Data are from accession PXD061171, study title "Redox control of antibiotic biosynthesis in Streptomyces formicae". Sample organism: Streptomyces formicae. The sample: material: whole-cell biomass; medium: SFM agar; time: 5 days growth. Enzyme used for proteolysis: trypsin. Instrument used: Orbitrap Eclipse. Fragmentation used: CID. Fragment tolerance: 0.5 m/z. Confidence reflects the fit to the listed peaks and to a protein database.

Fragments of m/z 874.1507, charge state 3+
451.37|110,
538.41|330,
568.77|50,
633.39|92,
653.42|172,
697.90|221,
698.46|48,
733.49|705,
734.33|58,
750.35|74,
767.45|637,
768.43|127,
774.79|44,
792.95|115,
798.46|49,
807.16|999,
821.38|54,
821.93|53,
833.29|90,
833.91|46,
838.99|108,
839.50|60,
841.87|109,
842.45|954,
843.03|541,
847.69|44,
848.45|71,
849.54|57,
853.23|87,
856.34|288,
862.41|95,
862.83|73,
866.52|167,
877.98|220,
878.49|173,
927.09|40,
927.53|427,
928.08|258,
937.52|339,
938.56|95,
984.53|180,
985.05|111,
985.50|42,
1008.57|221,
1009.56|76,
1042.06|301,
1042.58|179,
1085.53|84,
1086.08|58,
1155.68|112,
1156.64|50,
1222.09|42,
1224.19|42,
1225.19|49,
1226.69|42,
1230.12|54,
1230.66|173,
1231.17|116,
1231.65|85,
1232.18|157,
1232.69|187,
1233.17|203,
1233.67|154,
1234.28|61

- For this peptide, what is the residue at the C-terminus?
  K = lysine.

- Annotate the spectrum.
  807.16 (b9++) | 842.45 (b10++) | 733.49 (b8++) | 767.45 (y4) | 927.53 (b12++) | 937.52 (y6) | 538.41 (y2) | 1042.06 (b14++) | 697.90 (b7++) | 1008.57 (y7) | 877.98 (b11++) | 984.53 (b13++) | 653.42 (y3) | 866.52 (y5) | 768.43 (y4 13C) | 1155.68 (y8) | 451.37 (y1) | 938.56 (y6 13C) | 633.39 (b6++) | 1085.53 (b15++) | 1009.56 (y7 13C) | 750.35 (y4-NH3) | 848.45 (y5-H2O) | 1156.64 (y8 13C) | 1226.69 (y9)

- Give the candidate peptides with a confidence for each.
  #1 [TMTpro]-K[TMTpro]VNGEEEAFAAVNDSK[TMTpro], probability 99%

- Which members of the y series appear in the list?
  y1, y2, y3, y4, y5, y6, y7, y8 and y9.

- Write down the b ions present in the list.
  b6, b7, b8, b9, b10, b11, b12, b13, b14 and b15.